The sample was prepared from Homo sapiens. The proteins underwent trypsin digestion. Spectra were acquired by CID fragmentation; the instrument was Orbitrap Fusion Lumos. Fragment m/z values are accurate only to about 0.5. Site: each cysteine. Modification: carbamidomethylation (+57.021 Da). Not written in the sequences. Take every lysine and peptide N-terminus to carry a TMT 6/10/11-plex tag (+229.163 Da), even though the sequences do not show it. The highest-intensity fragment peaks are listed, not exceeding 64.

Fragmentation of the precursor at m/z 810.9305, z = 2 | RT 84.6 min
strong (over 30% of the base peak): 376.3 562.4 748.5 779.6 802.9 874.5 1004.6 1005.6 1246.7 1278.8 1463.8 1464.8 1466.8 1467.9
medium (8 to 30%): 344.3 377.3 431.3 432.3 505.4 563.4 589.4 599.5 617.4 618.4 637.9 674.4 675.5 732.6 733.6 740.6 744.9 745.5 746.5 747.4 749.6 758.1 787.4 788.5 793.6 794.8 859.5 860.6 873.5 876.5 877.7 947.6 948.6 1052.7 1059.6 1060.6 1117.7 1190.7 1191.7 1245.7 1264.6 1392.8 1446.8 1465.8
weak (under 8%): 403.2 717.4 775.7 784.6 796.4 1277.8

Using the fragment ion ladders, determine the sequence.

The 2+ precursor at m/z 810.9305 corresponds to a neutral mass of 1619.846 Da.

y ions in order from the C-terminus, measured from water plus a proton (19.018):
y1 376.3: +357.3 = K(+229.16)
y2 505.4: +129.1 = E
y3 562.4: +57.0 = G
y4 748.5: +186.1 = W
y5 876.5: +128.0 = Q
y6 947.6: +71.1 = A
y7 1004.6: +57.0 = G
y8 1190.7: +186.1 = W
y9 1277.8: +87.1 = S
From the last y ion to the intact peptide (MH+): 343.1 = N with the terminal +229.16

b series, read from the N-terminus, starting from a proton (1.007):
b1 344.3: +343.3 = N with the terminal +229.16
b2 431.3: +87.0 = S
b3 617.4: +186.1 = W
b4 674.4: +57.0 = G
b5 745.5: +71.1 = A
b6 873.5: +128.0 = Q
b7 1059.6: +186.1 = W
b? 1245.7: +186.1 = a gap (could be W, or A + D, or E + G, or S + V, in either order)
Subtract the last b ion from the whole peptide (MH+, less water): 357.1 = K(+229.16)

matched_peptide = NSWGAQWGEK; calculated_mass = 1619.846 Da.

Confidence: 99%
Peak assignments: 802.9 is precursor-NH3^2+ | 748.5 is y4 | 562.4 is y3 | 376.3 is y1 | 1004.6 is y7 | 873.5 is b6 | 431.3 is b2 | 745.5 is b5 | 674.4 is b4 | 344.3 is b1 | 617.4 is b3 | 859.5 is y5-NH3 | 1059.6 is b7 | 1245.7 is b9 | 599.5 is b3-H2O | 876.5 is y5 | 589.4 is a3 | 377.3 is y1 isotope | 432.3 is b2 isotope | 505.4 is y2 | 947.6 is y6 | 1190.7 is y8 | 403.2 is a2 | 717.4 is a5 | 1277.8 is y9